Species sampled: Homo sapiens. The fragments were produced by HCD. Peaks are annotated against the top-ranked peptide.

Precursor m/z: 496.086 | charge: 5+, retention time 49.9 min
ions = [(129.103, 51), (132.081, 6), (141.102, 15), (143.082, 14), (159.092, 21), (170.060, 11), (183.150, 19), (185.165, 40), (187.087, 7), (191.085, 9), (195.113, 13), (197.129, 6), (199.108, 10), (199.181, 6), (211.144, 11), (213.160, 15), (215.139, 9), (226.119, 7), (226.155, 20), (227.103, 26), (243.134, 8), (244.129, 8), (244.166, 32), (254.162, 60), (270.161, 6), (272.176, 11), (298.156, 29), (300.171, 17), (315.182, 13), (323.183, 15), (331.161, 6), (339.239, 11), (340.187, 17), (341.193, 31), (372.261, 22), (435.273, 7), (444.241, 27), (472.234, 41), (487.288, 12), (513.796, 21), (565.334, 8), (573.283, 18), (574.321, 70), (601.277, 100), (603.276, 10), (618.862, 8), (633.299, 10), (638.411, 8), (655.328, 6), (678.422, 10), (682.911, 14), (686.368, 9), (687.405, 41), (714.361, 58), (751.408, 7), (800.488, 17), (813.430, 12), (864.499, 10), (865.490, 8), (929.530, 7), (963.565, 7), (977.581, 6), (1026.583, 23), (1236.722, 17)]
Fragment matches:
  244.17 y2 +PK
  372.26 y3 +K
  487.29 y4 +D
  574.32 y5 +S
  687.41 y6 +L
  800.49 y7 +L
  929.53 y8 +E
  1026.58 y9 +P
  513.80 y9++
  1236.72 y11 +PL
  618.86 y11++
  682.91 y12++ +K
  254.16 b2 +RP
  341.19 b3 +S
  472.23 b4 +M
  601.28 b5 +E
  714.36 b6 +L
  813.43 b7 +V
  129.10 y1-H2O
  226.16 y2-H2O
  323.18 b3-H2O
  444.24 a4
  573.28 a5
  686.37 a6
  183.15 PL-CO internal
  185.17 LV-CO internal
  199.11 PE-CO internal
  211.14 PL internal
  213.16 LV internal
  215.14 EL-CO internal
  227.10 PE internal
  243.13 EL internal
  244.13 DK internal
  272.18 LW-CO internal
  300.17 LW internal
  315.18 WK internal
  331.16 SDK internal
  339.24 KPL internal
  340.19 LPE internal
  655.33 PELLSD internal
  159.09 immonium W
Likeliest peptide: RPSMELVLWKPLPELLSDKPK
P(correct): 0.99
Elemental formula: C115H190N28O30S | Intensity explained: 82% | Cleavages seen: 16 of 20 | From protein: Coiled-coil domain-containing protein 117 (CCDC117, Q8IWD4) | Position in protein: 203-223 | Protein's organism: Homo sapiens | Measured neutral mass: 2475.394 Da